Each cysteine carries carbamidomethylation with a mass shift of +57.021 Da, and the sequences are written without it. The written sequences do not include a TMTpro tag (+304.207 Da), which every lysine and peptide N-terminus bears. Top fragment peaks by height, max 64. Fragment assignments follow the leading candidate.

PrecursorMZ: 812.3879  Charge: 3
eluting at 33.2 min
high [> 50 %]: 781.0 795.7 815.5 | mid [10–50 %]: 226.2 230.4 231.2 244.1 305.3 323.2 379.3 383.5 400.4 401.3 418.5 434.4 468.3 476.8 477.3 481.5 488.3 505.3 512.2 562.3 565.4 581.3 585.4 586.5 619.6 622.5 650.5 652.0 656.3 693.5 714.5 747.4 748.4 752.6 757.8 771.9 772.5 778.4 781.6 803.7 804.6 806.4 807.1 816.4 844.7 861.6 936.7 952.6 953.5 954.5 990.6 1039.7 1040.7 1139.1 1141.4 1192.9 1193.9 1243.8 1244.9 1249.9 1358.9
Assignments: y3 (400.4), y3 M+1 (401.3), b1 (418.5), b2 (505.3), y5 (585.4), y5 M+1 (586.5), b4 (619.6), y11^2 (622.5), y6 (714.5), b5 (747.4), y7 (815.5), b7 or b15^2 (861.6), y8 (952.6), y8 M+1 (953.5), b17^2 (954.5), b8 (990.6), y9 (1039.7), y9 M+1 (1040.7), b10 (1192.9), b10 M+1 (1193.9), y11 (1243.8), y11 M+1 (1244.9), b11 (1249.9), y12 (1358.9)
Best candidate: LSGGQGGESDGFSHTEGQPQR (very high, 99%)
Elemental formula: C94[13C]7H156N30[15N]2O38
Intensity explained: 39%
Backbone bonds with an ion: 15 of 20
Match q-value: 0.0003
Species: Mus musculus
Measured neutral mass: 2434.142 Da

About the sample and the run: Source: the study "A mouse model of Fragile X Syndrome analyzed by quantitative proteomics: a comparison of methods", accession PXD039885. The sample comes from Mus musculus. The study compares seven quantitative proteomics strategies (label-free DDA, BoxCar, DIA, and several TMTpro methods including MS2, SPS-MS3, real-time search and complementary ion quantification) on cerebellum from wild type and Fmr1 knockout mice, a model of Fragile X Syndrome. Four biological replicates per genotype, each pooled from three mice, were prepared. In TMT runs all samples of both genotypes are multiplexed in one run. Sample conditions: material: cerebellum; tmt mix: wild type and Fmr1 knockout. The peptides result from digestion with trypsin. Spectra were recorded on Orbitrap Eclipse using HCD fragmentation. Fragment m/z values are accurate only to about 0.5.